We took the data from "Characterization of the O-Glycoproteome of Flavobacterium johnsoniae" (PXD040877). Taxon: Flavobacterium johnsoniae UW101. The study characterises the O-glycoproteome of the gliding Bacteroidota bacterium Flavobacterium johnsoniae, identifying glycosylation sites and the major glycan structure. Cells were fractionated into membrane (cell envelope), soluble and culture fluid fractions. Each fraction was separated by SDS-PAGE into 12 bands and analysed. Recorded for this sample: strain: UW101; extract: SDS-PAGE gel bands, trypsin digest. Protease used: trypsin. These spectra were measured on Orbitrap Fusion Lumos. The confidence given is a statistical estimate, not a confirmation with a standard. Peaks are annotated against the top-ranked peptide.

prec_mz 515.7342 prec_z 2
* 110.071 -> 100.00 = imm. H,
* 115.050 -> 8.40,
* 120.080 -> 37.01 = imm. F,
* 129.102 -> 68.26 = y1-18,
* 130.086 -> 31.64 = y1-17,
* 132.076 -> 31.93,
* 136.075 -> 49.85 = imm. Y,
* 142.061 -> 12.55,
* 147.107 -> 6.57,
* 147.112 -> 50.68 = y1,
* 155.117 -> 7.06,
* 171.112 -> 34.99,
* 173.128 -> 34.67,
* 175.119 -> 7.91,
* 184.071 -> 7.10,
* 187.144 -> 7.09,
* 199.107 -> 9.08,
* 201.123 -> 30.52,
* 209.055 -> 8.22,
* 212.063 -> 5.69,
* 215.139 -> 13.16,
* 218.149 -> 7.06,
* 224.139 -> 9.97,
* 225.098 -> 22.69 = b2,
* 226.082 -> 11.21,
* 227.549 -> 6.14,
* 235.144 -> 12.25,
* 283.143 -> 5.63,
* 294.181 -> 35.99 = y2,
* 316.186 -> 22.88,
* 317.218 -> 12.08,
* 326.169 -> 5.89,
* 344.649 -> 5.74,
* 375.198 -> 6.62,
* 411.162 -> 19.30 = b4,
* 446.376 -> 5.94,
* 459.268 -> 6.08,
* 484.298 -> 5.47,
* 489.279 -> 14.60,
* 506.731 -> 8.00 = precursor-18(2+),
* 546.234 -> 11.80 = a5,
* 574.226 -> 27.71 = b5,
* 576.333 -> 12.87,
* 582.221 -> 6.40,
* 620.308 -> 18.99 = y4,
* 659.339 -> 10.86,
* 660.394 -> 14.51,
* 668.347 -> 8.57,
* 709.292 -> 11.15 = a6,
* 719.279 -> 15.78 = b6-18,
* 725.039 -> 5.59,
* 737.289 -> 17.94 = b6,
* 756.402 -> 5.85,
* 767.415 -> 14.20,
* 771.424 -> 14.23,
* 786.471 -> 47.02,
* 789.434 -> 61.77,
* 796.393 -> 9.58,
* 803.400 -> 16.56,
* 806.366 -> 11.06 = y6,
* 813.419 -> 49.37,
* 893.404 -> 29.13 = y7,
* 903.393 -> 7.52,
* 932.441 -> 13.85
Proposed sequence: HSADYYFK
Posterior probability: 99%
Monoisotopic mass: 1029.4556 Da
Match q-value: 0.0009
Taxon: Flavobacterium johnsoniae
Observed mass: 1029.454 Da